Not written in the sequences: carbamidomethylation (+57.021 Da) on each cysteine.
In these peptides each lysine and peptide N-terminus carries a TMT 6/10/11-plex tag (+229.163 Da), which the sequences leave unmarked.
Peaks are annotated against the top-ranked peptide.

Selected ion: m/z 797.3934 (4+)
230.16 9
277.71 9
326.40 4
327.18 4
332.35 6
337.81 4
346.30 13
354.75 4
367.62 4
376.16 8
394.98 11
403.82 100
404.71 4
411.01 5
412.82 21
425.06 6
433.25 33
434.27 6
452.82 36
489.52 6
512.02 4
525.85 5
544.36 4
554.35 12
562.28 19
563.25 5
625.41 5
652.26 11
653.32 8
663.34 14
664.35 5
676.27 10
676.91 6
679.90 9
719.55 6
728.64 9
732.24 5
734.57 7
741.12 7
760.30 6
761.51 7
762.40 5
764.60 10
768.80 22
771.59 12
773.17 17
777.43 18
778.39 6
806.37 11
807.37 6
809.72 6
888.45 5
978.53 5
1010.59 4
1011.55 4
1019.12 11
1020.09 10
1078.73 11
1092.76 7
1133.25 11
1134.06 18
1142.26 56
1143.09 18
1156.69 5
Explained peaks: 376.16 (y1) | 433.25 (y2) | 562.28 (y3) | 663.34 (y4) | 332.35 (y4^2) | 777.43 (y5) | 1142.26 (y17^2) | 652.26 (b3) | 452.82 (b5^2) | 888.45 (y6-NH3) | 554.35 (b3-H3PO4) | 277.71 (b3-H3PO4^2) | 346.30 (b4-H3PO4^2) | 806.37 (b5-H3PO4) | 403.82 (b5-H3PO4^2) | 525.85 (b7-H3PO4^2) | 625.41 (b9-H3PO4^2) | 1019.12 (b15-H3PO4^2) | 1092.76 (b16-H3PO4^2) | 1156.69 (b17-H3PO4^2) | 1133.25 (y17-H2O^2 or b16-NH3^2) | 773.17 (precursor-H3PO4^4) | 434.27 (y2 M+1) | 563.25 (y3 M+1) | 664.35 (y4 M+1)
Possible sequences:
1) RVS[Phospho]HDPFAQQRPYENFQNTEGK [0.99]
PTMs: phosphorylation on S3 | Bond coverage: 7 of 21 | Species: Homo sapiens | Precursor neutral mass: 3185.544 Da

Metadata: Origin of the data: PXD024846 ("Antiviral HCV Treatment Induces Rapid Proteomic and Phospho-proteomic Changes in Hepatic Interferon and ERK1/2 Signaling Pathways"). Biological source: Homo sapiens. Experimental condition: material: liver biopsy; clinical group: chronic hepatitis C virus infection; treatment: before and after direct-acting antiviral therapy mixed in TMT plex. The mass spectrometer used for acquisition was Orbitrap Fusion. Expect fragment mass errors of up to 0.5 m/z.